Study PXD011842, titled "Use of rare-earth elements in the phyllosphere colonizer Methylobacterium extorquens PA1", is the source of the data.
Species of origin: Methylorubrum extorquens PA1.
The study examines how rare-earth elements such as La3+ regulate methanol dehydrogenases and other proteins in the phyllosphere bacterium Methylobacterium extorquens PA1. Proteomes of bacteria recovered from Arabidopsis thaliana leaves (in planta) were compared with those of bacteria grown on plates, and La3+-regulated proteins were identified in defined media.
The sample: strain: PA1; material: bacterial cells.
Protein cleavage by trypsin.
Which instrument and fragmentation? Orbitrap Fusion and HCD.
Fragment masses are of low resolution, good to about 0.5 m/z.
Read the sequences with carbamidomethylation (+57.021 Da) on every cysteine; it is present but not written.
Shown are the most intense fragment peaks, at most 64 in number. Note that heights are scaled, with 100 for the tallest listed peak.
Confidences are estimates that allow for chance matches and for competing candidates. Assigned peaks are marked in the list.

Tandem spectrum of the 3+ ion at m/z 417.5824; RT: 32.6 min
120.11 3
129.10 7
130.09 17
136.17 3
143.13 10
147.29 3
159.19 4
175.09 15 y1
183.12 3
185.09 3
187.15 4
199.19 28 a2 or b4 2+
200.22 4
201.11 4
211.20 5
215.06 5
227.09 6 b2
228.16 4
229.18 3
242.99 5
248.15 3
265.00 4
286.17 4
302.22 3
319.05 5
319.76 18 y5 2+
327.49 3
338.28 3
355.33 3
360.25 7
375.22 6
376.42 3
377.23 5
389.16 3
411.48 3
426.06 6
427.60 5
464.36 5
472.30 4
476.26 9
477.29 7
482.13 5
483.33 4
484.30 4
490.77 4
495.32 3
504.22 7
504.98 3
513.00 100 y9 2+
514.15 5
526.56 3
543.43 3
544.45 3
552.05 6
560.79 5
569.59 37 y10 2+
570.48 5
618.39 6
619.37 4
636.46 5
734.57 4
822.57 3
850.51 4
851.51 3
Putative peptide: LLGLTDRGHLR
Est. probability: 0.99
Alternatives: none
Mods: none
Formula: C54H95N19O15
Monoisotopic mass: 1249.7255 Da
Precursor mass error: -0.1 ppm
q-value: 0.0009
From protein: Formylmethanofuran dehydrogenase subunit A (Mext_1826, A0ABF7PFH0)